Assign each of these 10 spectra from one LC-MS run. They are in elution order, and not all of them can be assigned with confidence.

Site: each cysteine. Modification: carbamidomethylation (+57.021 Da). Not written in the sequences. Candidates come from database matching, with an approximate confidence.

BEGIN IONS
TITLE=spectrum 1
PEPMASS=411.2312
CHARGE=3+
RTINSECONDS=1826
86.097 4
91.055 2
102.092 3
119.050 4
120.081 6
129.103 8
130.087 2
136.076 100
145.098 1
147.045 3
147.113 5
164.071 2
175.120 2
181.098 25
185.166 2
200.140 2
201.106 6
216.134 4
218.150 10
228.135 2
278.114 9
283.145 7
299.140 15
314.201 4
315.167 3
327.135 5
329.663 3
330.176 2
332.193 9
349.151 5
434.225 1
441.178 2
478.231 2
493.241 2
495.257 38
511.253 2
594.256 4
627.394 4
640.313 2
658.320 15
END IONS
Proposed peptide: VQVYDPQVKR - probable
Calculated mass: 1230.6721 Da
Protein: UDP-glucose 6-dehydrogenase (UGD, D7FGR7)
Species: Ectocarpus siliculosus
Assignments:
immonium Y 136.076
y1+ 175.120
a2+ 200.140
b2+ 228.135
y5++ 314.201
y5+ 627.394

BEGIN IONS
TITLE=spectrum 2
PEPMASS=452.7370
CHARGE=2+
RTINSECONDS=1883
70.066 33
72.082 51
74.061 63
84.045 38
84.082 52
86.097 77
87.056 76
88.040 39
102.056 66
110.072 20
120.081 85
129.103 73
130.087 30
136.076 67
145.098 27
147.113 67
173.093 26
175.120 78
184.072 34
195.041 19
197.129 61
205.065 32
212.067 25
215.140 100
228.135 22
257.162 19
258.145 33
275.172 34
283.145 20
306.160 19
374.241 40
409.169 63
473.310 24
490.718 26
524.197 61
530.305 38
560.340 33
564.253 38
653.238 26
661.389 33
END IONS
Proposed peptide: M[Oxidation]GGLGANLR - probable
Calculated mass: 903.4596 Da
Protein: RNA helicase (Esi_0104_0010, D7FGZ5)
Species: Ectocarpus siliculosus
Assignments:
immonium L/I 86.097
immonium N 87.056
y1+ 175.120
b2+ 205.065
y5+ 530.305

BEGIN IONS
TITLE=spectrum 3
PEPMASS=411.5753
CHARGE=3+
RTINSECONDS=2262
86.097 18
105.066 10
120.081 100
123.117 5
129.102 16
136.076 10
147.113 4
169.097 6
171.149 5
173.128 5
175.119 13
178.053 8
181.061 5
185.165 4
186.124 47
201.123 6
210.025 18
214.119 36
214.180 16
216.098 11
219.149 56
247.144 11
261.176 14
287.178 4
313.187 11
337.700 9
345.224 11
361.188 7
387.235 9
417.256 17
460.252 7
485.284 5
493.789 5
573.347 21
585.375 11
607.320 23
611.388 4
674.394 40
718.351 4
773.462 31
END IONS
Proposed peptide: FVNVVTGVGGKR - secure
Calculated mass: 1231.7037 Da
Protein: 40S ribosomal protein S30 (Esi_0158_0028, D8LG80)
Species: Ectocarpus siliculosus
Assignments:
immonium F 120.081
internal VT-CO 173.128
y1+ 175.119
internal GK 186.124
internal VT 201.123
internal VN 214.119
a2+ 219.149
b2+ 247.144
y6++ 287.178
internal VNV 313.187
y7++ 337.700
b3+ 361.188
y8++ 387.235
y4+ 417.256
b4+ 460.252
y10++ 493.789
y6+ 573.347
y7+ 674.394
y8+ 773.462

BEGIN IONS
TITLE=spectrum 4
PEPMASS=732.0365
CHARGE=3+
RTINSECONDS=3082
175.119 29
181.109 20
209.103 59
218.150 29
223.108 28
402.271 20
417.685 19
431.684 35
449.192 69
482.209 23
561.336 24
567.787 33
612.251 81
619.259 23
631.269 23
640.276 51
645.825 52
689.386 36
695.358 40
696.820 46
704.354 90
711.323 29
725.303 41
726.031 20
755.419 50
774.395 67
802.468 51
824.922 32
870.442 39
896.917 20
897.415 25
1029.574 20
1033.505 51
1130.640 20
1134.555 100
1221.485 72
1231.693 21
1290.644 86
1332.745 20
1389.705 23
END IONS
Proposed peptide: HAQCDLHTTTNILATDLAAK - secure
Calculated mass: 2193.0848 Da
Protein: glycerophosphodiester phosphodiesterase (Esi_0132_0008, D8LEK2)
Species: Ectocarpus siliculosus
Assignments:
a2+ 181.109
b2+ 209.103
y2+ 218.150
y4+ 402.271
b7++ 431.684
b8++ 482.209
b11-H2O++ 631.269
b11++ 640.276
y7+ 689.386
b12++ 696.820
b6+ 725.303
parent-H2O+++ 726.031
y8+ 802.468
b16++ 896.917
b16++ isotope 897.415
y11+ 1130.640
y12+ 1231.693
y13+ 1332.745
Another precursor seems to contribute: YSQGNVSAVGVTYDGHTALTR (3+), giving y1+ 175.119, y5+ 561.336, y7+ 755.419, y8+ 870.442, y9+ 1033.505, y10+ 1134.555, y12+ 1290.644, y13+ 1389.705

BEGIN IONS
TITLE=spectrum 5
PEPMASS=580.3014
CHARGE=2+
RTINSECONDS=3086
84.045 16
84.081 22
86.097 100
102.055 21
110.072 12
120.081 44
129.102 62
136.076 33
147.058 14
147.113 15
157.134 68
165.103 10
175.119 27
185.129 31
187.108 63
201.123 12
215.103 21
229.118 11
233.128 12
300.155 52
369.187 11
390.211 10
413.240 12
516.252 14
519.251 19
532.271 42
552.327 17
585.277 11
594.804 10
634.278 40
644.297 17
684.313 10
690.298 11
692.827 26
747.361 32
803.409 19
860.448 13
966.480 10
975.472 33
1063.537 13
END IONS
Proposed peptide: AIDLIDEGSAR - secure
Calculated mass: 1158.5881 Da
Protein: ATP-dependent Clp protease ATP-binding subunit clpA homolog (clpC, D1J7B8)
Species: Ectocarpus siliculosus
Assignments:
immonium E-H2O 84.045
immonium L/I 86.097
immonium E 102.055
a2+ 157.134
y1+ 175.119
b2+ 185.129
internal ID-CO 201.123
internal ID 229.118
b3+ 300.155
y4+ 390.211
b4+ 413.240
y5+ 519.251
y6+ 634.278
y7+ 747.361
y8+ 860.448
y9+ 975.472

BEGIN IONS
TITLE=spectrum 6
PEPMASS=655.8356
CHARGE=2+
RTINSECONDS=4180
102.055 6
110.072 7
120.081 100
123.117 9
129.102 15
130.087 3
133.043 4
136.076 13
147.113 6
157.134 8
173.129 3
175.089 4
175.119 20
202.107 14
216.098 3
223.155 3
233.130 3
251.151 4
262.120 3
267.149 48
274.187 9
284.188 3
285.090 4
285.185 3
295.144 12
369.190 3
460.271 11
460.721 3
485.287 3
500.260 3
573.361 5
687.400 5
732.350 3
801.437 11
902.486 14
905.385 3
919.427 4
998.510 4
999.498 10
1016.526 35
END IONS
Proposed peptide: FFNTNNLWVR - secure
Calculated mass: 1309.6568 Da
Protein: Uncharacterized protein (Esi_0430_0005, D8LN90)
Species: Ectocarpus siliculosus
Assignments:
immonium F 120.081
y1+ 175.119
internal NT 216.098
internal FN 262.120
a2+ 267.149
y2+ 274.187
b2+ 295.144
y3+ 460.271
y8-NH3++ 500.260
y4+ 573.361
y5+ 687.400
y6+ 801.437
y7+ 902.486
y8-H2O+ 998.510
y8-NH3+ 999.498
y8+ 1016.526

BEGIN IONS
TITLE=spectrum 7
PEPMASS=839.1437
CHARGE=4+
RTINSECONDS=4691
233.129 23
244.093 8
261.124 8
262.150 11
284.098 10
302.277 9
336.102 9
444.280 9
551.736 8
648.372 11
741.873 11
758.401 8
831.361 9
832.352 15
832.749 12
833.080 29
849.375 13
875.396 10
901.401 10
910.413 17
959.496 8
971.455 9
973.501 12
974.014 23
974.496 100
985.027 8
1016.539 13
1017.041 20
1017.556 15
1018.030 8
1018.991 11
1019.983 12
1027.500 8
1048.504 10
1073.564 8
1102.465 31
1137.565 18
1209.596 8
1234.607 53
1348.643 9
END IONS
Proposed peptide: QDYENKAPGELGNFGQAWNPYPDNPVAFSK - probable
Calculated mass: 3352.5425 Da
Protein: Light harvesting complex protein (LHCP29, D7FPU8)
Species: Ectocarpus siliculosus
Assignments:
internal PY-CO 233.129
b2+ 244.093
internal PY 261.124
y6+ 648.372
b7-H2O+ 831.361
b7-NH3+ 832.352
b7+ 849.375
b17-H2O++ 901.401
b17++ 910.413
y9+ 974.496
y10+ 1137.565
y11+ 1234.607
y12+ 1348.643

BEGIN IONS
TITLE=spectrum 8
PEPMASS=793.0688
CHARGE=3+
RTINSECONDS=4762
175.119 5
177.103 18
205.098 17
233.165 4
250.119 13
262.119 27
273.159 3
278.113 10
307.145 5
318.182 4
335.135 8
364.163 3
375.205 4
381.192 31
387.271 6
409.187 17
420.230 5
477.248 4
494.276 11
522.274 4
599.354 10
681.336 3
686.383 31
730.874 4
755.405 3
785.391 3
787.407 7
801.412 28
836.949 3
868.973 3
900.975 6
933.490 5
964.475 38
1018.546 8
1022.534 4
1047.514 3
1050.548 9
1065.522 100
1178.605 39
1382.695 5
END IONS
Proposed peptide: NYGIEQVLVALRNEM[Oxidation]ASPSNR - probable
Calculated mass: 2376.1856 Da
Protein: Ubiquitin conjugating enzyme (Esi_0026_0130, D8LJN5)
Species: Ectocarpus siliculosus
Assignments:
y1+ 175.119
a2+ 250.119
b2+ 278.113
a3+ 307.145
b3+ 335.135
y12++ 681.336
y13++ 730.874
y14++ 787.407
y15++ 836.949
y16-CH4SO++ 868.973
y16++ 900.975
y19-CH4SO++ 1018.546
y19++ 1050.548
Another precursor seems to contribute: GFGFITYDSPDIVR (2+), giving b2+ 205.098, b3+ 262.119, y3+ 387.271, b4+ 409.187, b5+ 522.274, y5+ 599.354, y6+ 686.383, y7+ 801.412, y8+ 964.475, y9+ 1065.522, y10+ 1178.605, y12+ 1382.695

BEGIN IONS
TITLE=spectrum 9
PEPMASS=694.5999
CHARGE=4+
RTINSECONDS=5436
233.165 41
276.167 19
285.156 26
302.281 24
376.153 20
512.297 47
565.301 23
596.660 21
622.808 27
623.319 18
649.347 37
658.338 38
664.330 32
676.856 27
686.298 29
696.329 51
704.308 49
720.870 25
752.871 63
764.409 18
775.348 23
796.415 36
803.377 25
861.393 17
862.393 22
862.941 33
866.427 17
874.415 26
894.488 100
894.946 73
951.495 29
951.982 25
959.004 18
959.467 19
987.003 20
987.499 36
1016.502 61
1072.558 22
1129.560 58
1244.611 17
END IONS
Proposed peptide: VSSTEEAVALGNLLM[Oxidation]DLGYFHHVTR - secure
Calculated mass: 2774.3698 Da
Protein: DEP domain-containing protein (Esi_0120_0001, D7FIE7)
Species: Ectocarpus siliculosus
Assignments:
y2+ 276.167
internal LGN 285.156
internal LM[Oxidation]D 376.153
y4+ 512.297
y9++ 565.301
y10++ 622.808
y5+ 649.347
y17+++ 658.338
y11-CH4SO++ 664.330
b7-H2O+ 686.298
y11++ 696.329
b7+ 704.308
y12-CH4SO++ 720.870
y12++ 752.871
y6+ 796.415
b8+ 803.377
y15-CH4SO++ 862.941
y14++ 866.427
b9+ 874.415
y15++ 894.946
y16++ 951.495
y7+ 959.467
y17++ 987.003
b10+ 987.499
y8+ 1016.502
y10+ 1244.611

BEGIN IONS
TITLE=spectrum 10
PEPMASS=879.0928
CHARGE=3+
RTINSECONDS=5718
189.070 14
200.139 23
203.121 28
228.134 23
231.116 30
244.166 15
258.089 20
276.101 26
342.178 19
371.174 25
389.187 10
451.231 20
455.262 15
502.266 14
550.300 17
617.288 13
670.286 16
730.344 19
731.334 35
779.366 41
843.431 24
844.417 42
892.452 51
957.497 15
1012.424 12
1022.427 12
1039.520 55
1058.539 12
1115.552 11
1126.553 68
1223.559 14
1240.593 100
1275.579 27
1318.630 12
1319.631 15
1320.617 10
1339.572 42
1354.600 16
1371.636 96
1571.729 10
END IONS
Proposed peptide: NINIVAVNDPFVPTEYM[Oxidation]NYMFK - outside chance; NINIVAVNDPFVPTEYMNYM[Oxidation]FK - outside chance
Assignments (top candidate):
a2+ 200.139
b2+ 228.134
b3+ 342.178
b4+ 455.262
y10++ 670.286
y7+ 1012.424
y10-CH4SO+ 1275.579
y10+ 1339.572

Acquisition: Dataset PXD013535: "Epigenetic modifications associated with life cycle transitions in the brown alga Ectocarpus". Taxon: Ectocarpus siliculosus. The study surveys histone post-translational modifications in the brown alga Ectocarpus by mass spectrometry of gel-purified histones. It combines this census with ChIP-seq and RNA-seq of sporophyte and gametophyte generations to relate histone marks to generation-biased gene expression. The deposited runs are identification runs. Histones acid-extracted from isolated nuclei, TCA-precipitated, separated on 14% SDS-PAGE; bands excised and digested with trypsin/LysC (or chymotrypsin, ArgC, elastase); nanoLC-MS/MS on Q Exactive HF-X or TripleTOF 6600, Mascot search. Recorded for this sample: strain: Ec32; material: histones from isolated nuclei; extract: acid-extracted histones, SDS-PAGE gel band, protease digest. Digested with trypsin. Fragmentation: HCD; instrument: Q Exactive HF-X.